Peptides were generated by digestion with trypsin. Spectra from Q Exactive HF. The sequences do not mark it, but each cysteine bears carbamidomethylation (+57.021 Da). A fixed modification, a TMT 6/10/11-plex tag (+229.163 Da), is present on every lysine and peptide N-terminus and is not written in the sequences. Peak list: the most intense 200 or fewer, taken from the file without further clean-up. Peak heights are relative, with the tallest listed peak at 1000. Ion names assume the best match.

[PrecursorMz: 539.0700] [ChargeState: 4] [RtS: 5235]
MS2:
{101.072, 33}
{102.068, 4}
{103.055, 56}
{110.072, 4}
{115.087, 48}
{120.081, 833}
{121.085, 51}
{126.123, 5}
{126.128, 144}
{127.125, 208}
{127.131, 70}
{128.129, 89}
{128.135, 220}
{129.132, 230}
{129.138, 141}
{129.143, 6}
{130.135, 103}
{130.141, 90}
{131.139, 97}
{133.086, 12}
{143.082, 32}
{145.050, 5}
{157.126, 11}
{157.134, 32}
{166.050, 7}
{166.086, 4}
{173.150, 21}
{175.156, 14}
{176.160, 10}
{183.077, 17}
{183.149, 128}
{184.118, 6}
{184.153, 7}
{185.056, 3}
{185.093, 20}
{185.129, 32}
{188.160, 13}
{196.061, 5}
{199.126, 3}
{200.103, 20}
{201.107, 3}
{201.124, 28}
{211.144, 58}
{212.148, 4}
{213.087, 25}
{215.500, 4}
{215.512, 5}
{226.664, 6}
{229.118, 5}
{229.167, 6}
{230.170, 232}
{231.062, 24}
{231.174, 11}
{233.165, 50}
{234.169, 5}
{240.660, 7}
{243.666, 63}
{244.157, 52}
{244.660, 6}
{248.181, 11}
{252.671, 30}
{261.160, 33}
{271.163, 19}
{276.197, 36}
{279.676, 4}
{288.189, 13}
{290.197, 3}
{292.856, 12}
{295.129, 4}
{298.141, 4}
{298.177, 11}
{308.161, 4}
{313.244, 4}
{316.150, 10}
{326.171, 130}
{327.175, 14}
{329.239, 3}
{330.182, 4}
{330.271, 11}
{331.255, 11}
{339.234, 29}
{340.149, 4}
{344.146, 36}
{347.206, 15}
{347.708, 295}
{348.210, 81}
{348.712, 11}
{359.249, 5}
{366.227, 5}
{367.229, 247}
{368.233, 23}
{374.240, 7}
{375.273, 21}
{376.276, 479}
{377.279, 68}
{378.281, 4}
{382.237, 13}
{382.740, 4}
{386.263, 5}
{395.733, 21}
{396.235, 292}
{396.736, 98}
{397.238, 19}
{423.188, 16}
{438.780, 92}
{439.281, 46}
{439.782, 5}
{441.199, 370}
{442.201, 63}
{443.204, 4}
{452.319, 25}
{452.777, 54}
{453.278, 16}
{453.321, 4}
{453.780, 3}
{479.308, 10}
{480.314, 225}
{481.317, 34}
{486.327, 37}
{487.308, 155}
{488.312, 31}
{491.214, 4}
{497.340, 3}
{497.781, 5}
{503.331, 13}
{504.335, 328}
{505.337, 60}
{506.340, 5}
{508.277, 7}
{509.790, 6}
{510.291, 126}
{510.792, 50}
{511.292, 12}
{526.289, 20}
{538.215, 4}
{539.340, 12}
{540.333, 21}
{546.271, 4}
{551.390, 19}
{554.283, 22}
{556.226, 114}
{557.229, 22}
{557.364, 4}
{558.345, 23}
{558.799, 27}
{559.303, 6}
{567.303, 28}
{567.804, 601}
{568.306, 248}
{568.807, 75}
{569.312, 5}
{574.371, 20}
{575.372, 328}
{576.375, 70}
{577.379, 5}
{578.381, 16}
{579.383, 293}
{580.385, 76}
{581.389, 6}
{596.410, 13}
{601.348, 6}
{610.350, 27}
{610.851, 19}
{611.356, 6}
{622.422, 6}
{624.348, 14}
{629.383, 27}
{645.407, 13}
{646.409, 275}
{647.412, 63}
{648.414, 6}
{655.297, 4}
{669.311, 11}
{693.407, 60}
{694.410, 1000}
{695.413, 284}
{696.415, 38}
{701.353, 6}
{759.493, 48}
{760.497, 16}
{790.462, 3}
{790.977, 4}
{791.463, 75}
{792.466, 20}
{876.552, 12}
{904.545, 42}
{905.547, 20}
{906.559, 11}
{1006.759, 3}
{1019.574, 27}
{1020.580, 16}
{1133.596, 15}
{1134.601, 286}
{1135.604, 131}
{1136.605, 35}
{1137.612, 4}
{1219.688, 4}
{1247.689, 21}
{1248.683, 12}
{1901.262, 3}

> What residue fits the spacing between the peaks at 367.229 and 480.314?
The residue mass of leucine or isoleucine (L/I) is 113.084, which matches the gap of 113.085.

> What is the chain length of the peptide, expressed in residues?
Residue count: 15.

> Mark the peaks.
376.276: y1
504.335: y2
252.671: y2^2
575.372: y3
288.189: y3^2
646.409: y4
759.493: y5
367.229: b1
184.118: b1^2
480.314: b2
240.660: b2^2
579.383: b3
290.197: b3^2
694.410: b4
347.708: b4^2
791.463: b5
396.235: b5^2
904.545: b6
452.777: b6^2
1019.574: b7
510.291: b7^2
1134.601: b8
567.804: b8^2
1247.689: b9
624.348: b9^2
359.249: y1-NH3
486.327: y2-H2O
487.308: y2-NH3
244.157: y2-NH3^2
557.364: y3-H2O
558.345: y3-NH3
279.676: y3-NH3^2
629.383: y4-NH3
558.799: b8-H2O^2
339.234: a1
452.319: a2
551.390: a3
876.552: a6
1219.688: a9
115.087: internal-AA-CO
143.082: internal-AA
157.134: internal-LA-CO
183.149: internal-PI-CO
185.093: internal-DP-CO
185.129: internal-LA
200.103: internal-AQ
201.124: internal-ID-CO
211.144: internal-PI
213.087: internal-DP
229.118: internal-ID
231.062: internal-DD
233.165: internal-IF-CO
261.160: internal-IF
326.171: internal-DPI
344.146: internal-IDD
441.199: internal-DPID
491.214: internal-DDIF
554.283: internal-PIDDI
701.353: internal-PIDDIF
101.072: imm Q
110.072: imm H
120.081: imm F
230.170: intact tag
126.123: reporter
126.128: reporter
127.125: reporter
127.131: reporter
128.129: reporter
128.135: reporter
129.132: reporter
129.138: reporter
129.143: reporter
130.135: reporter
130.141: reporter
131.139: reporter
121.085: imm F iso1
184.153: internal-PI-CO iso1
201.107: internal-AQ iso1
212.148: internal-PI iso1
231.174: intact tag iso1
234.169: internal-IF-CO iso1
244.660: y2-NH3^2 iso1
327.175: internal-DPI iso1
348.210: b4^2 iso1
348.712: b4^2 iso2
368.233: b1 iso1
377.279: y1 iso1
378.281: y1 iso2
396.736: b5^2 iso1
397.238: b5^2 iso2
442.201: internal-DPID iso1
443.204: internal-DPID iso2
453.278: b6^2 iso1
453.321: a2 iso1
453.780: b6^2 iso2
481.317: b2 iso1
488.312: y2-NH3 iso1
505.337: y2 iso1
506.340: y2 iso2
510.792: b7^2 iso1
511.292: b7^2 iso2
559.303: b8-H2O^2 iso1
568.306: b8^2 iso1
568.807: b8^2 iso2
569.312: b8^2 iso3
576.375: y3 iso1
577.379: y3 iso2
580.385: b3 iso1
581.389: b3 iso2
647.412: y4 iso1
648.414: y4 iso2
695.413: b4 iso1
696.415: b4 iso2
760.497: y5 iso1
792.466: b5 iso1
905.547: b6 iso1
1020.580: b7 iso1
1135.604: b8 iso1
1136.605: b8 iso2
1137.612: b8 iso3
1248.683: b9 iso1

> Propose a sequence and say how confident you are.
HLVDPIDDIFLAAQK
Probability correct: 0.90

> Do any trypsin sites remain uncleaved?
None.

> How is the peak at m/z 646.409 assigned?
At m/z 646.409 the ion is y4, which denotes the last 4 residues (AAQK), charge 1+.

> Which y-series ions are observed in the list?
y1, y2, y3, y4 and y5.